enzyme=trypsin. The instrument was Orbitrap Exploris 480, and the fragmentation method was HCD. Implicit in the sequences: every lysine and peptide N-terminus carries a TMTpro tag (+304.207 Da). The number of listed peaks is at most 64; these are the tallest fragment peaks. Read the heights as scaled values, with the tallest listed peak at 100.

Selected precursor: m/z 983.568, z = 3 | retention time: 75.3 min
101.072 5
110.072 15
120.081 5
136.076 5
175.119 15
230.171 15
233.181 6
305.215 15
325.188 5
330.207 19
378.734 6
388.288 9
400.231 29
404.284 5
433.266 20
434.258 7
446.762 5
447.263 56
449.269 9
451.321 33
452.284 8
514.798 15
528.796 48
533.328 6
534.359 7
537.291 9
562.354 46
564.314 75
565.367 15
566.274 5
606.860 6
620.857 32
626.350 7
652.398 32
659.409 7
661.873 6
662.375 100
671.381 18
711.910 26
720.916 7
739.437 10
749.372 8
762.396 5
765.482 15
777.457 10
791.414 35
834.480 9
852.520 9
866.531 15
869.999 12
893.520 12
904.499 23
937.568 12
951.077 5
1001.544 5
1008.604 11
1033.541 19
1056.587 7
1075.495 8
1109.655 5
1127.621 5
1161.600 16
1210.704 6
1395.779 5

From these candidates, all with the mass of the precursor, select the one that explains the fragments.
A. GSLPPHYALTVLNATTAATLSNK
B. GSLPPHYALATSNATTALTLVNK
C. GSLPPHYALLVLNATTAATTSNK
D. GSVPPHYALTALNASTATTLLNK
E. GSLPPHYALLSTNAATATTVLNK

Option A: GSLPPHYALTVLNATTAATLSNK.

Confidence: very high
Annotated peaks:
ion	m/z
H immonium	110.072
Y immonium	136.076
cleaved tag	305.215
b6(2+)	447.263
b2	449.269
y1	451.321
b7(2+)	528.796
a3	534.359
b3	562.354
b8(2+)	564.314
y2	565.367
int. PPHYA	566.274
b9(2+)	620.857
y3	652.398
b4	659.409
b10-H2O(2+)	662.375
b10(2+)	671.381
b11-H2O(2+)	711.910
b11(2+)	720.916
y4	765.482
b12(2+)	777.457
b13(2+)	834.480
y5	866.531
b14(2+)	869.999
b6	893.520
y6	937.568
y7	1008.604
b7	1056.587
y8	1109.655
b8	1127.621
y9	1210.704
y11	1395.779
Probably co-isolated: YSALIIGMAYGAK (2+), giving b3 626.350, b4 739.437, b5 852.520, y7 1001.544